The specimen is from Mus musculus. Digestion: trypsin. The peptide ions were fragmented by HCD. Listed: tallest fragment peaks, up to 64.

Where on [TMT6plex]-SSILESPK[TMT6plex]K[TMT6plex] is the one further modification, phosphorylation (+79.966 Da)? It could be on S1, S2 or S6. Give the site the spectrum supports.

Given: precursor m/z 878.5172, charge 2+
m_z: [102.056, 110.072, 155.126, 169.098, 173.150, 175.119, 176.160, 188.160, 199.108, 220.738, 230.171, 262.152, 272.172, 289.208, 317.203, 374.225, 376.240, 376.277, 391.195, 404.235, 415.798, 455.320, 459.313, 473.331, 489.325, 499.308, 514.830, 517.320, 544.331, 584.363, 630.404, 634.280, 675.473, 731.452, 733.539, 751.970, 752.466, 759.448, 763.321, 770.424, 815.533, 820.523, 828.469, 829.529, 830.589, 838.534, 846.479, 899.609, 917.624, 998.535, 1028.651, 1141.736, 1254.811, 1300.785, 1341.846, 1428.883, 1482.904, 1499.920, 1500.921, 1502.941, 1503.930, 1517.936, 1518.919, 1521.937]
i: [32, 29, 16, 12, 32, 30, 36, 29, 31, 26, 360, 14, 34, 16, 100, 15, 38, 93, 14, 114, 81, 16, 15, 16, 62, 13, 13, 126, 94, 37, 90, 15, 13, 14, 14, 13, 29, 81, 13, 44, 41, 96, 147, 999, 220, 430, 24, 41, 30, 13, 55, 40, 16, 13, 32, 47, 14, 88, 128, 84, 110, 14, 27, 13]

Looking at b2 at 404.235, b3 at 517.320 and b4 at 630.404, the match is with S6, not with S2. Judged by b1 at 317.203, b2 at 404.235 and b3 at 517.320, the fit is to S6 and not to S1. S6 carries the modification: [TMT6plex]-SSILES[Phospho]PK[TMT6plex]K[TMT6plex].

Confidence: very high
Peaks accounted for: parent-98^2 at 829.529, intact tag at 230.171, y3 at 830.589, b6-98 at 828.469, b3 at 517.320, b2 at 404.235, b1 at 317.203, y1 at 376.277, b4 at 630.404, b5 at 759.448, a3 at 489.325, y5-98 at 1028.651, y4-98 at 899.609, y6-98 at 1141.736, a2 at 376.240, y8-98 at 1341.846, imm. E at 102.056, int PK[TMT6plex] at 455.320, a1 at 289.208, a5 at 731.452, y2 at 733.539, b3-18 at 499.308, y5-98^2 at 514.830